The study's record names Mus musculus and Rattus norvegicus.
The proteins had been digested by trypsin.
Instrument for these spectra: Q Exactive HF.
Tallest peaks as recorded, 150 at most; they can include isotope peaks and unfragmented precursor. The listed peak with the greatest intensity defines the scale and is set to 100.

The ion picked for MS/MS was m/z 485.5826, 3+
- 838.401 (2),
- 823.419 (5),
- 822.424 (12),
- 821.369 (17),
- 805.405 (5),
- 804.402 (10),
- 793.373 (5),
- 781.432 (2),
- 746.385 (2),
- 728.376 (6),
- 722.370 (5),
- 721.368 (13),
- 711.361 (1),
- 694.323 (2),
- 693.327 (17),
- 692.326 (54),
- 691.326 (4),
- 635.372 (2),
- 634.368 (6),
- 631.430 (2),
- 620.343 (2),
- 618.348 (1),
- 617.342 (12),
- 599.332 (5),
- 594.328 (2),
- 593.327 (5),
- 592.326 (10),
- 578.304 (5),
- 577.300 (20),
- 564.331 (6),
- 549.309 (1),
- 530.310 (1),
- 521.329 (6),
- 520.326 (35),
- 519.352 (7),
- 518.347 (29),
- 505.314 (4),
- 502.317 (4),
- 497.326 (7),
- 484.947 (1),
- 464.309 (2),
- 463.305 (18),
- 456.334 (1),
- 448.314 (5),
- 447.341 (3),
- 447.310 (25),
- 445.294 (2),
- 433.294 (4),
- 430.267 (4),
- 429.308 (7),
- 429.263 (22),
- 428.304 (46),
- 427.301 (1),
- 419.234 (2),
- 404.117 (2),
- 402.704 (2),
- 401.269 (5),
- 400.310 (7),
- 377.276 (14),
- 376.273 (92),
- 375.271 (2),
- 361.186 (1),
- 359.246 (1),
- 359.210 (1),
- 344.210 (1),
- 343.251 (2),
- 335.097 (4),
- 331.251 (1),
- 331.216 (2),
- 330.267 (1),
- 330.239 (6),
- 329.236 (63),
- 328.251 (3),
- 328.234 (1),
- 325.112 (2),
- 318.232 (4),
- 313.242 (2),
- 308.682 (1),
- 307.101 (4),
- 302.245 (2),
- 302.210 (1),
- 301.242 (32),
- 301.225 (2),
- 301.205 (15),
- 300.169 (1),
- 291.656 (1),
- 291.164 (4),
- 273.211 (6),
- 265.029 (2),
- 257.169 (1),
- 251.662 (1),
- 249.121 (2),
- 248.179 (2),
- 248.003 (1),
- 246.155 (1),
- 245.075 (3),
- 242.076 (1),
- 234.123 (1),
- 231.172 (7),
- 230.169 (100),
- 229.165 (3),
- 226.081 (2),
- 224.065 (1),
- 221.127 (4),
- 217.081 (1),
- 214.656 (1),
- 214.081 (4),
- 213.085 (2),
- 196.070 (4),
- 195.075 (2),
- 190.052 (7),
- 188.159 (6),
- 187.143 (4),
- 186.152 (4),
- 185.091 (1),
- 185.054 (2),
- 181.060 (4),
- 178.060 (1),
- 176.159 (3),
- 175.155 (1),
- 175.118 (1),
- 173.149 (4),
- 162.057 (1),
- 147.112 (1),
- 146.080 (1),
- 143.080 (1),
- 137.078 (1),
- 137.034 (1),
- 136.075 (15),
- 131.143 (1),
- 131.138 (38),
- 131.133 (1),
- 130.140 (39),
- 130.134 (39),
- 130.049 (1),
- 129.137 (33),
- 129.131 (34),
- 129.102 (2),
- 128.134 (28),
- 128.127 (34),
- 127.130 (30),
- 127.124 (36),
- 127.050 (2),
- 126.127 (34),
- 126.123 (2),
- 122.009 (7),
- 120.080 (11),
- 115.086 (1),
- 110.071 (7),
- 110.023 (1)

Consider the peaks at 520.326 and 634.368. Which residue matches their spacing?
The residue matching the gap of 114.042 is asparagine (N), residue mass 114.043.

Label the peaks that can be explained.
376.273 is y1 +K(tmt), 463.305 is y2 +S, 520.326 is y3 +G, 634.368 is y4 +N, 329.236 is b1 +(tmt)-V, 428.304 is b2 +V, 577.300 is b3 +C(mmts), 692.326 is b4 +D, 821.369 is b5 +E, 359.246 is y1-NH3, 445.294 is y2-H2O, 502.317 is y3-H2O, 251.662 is y3-H2O^2, 617.342 is y4-NH3, 308.682 is y4-H2O^2, 746.385 is y5-NH3, 301.242 is a1, 400.310 is a2, 549.309 is a3, 793.373 is a5, 217.081 is internal-DE-CO, 245.075 is internal-DE, 265.029 is internal-C(mmts)D, 230.169 is whole tag, 126.123 is tag reporter, 126.127 is tag reporter, 127.124 is tag reporter, 127.130 is tag reporter, 128.127 is tag reporter, 128.134 is tag reporter, 129.131 is tag reporter, 129.137 is tag reporter, 130.134 is tag reporter, 130.140 is tag reporter, 131.133 is tag reporter, 131.138 is tag reporter, 131.143 is tag reporter, 231.172 is whole tag iso1, 302.245 is a1 iso1, 330.239 is b1 iso1, 377.276 is y1 iso1, 429.308 is b2 iso1, 464.309 is y2 iso1, 521.329 is y3 iso1, 578.304 is b3 iso1, 618.348 is y4-NH3 iso1, 635.372 is y4 iso1, 693.327 is b4 iso1

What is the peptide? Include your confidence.
(tmt)-VVC(mmts)DENGSK(tmt)
Probability correct: 99%
Apparently also in the isolation window: (tmt)-AQYETIAAK(tmt) (3+, m/z 484.95): 429.263 is b2, 447.310 is y2, 518.347 is y3, 592.326 is b3, 631.430 is y4, 721.368 is b4